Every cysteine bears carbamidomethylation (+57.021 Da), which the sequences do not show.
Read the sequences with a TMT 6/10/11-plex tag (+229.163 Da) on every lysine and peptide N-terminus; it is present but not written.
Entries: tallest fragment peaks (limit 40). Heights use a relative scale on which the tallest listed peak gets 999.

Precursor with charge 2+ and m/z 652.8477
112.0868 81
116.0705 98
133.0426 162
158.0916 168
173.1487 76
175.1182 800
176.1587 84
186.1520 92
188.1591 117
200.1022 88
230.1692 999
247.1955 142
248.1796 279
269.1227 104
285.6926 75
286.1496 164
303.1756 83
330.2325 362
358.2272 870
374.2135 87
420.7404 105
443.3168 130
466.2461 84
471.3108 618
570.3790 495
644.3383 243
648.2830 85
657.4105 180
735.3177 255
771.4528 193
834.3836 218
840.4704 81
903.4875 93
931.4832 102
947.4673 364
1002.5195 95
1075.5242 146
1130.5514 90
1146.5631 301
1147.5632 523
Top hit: QLVSNCAQR (very high)
Modifications: only the fixed ones
Chemical formula: C50[13C]4H94N17[15N]O17S
Mass error: -4.7 ppm
Bond coverage: 8 of 8
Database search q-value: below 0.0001
From protein: G protein-coupled receptor kinase 6 (Grk6, O70293)
Residues: 124-132
Organism: Mus musculus
Neutral mass: 1303.681 Da
Stretches of unproven order: none
Assignments: y1 175.1182, y2 303.1756, y3 374.2135, y5 648.2830, y6 735.3177, y7 834.3836, y8 947.4673, b1 358.2272, b2 471.3108, b3 570.3790, b4 657.4105, b5 771.4528, b6 931.4832, b7 1002.5195, y1-NH3 158.0916, y2-NH3 286.1496, a1 330.2325, a2 443.3168, a6 903.4875, p-NH3(2+) 644.3383, internal-AQ 200.1022, R-NH3 immonium 112.0868, C(cam) immonium 133.0426, tag ion 230.1692

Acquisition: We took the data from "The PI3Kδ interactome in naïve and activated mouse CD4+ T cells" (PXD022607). Sample source (organism): Mus musculus. Conditions of this sample: material: CD4+ T cell blasts; extract: streptavidin affinity purification; mixed: p110δ-AviTag vs control pull-down, unstimulated vs TCR-stimulated. Protein cleavage by trypsin. Spectra were acquired by HCD fragmentation; the instrument was Q Exactive Plus.